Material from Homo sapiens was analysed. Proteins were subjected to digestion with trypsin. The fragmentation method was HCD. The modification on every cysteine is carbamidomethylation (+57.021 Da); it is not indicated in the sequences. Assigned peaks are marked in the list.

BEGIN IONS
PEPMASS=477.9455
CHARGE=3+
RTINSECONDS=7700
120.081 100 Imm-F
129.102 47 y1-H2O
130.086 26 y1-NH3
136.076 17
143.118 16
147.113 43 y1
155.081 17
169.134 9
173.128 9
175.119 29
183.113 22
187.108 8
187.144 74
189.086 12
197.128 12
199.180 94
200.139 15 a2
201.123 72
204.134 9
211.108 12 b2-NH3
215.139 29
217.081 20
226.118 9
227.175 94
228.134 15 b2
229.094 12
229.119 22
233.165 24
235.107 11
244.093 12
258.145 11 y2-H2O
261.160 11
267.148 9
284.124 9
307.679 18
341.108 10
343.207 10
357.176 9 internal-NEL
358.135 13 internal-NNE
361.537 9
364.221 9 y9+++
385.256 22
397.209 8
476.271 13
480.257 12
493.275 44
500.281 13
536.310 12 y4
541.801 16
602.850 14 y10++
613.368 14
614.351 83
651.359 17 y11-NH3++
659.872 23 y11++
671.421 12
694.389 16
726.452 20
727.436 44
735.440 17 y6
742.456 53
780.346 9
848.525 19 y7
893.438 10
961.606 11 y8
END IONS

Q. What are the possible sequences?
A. LNNELLAKFLEK
Reliability: almost certain